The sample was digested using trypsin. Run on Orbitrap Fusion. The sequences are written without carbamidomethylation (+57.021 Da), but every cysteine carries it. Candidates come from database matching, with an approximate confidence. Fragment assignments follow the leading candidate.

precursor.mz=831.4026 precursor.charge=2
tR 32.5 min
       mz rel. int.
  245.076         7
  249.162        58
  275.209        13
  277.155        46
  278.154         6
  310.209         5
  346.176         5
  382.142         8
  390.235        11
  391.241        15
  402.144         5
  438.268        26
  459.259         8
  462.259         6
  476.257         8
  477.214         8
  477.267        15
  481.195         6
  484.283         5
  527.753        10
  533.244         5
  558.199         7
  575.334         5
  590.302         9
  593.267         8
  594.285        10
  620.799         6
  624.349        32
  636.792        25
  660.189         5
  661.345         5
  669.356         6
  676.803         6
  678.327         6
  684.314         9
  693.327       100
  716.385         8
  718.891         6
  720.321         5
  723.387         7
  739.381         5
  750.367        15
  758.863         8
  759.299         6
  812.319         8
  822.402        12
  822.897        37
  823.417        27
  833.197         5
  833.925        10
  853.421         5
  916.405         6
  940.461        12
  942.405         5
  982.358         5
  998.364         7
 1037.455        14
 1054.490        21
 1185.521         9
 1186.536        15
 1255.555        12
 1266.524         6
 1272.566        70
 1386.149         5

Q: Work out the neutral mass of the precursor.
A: Applying (m/z − 1.00728) × 2 yields 1660.791 Da.

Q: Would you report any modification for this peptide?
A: No.

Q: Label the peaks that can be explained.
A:
y2	275.21
y3	438.27
y4	624.35
y5	739.38
y6	853.42
y7	940.46
y8	1054.49
y8^2+	527.75
y9	1185.52
y9^2+	593.27
y10	1272.57
y10^2+	636.79
y11^2+	693.33
b2	277.16
b3	390.24
b4	477.27
y8-NH3	1037.46
y10-NH3	1255.56
y11-H2O^2+	684.31
b4-H2O	459.26
b5-H2O	590.30
a2	249.16
prec-H2O^2+	822.40
prec-NH3^2+	822.90

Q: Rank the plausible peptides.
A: YLISMNSNDWYKK
Est. probability: 0.99
Not ruled out: none

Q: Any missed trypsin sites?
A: Missed sites: 1, after K12.

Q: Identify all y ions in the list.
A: y2, y3, y4, y5, y6, y7, y8, y9, y10 and y11.

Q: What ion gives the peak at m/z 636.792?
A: The peak at m/z 636.792 is y10^2+: the last 10 residues (SMNSNDWYKK), charge 2+.

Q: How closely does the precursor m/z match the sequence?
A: The calculated m/z comes out at 831.4032, for an error of -0.8 ppm.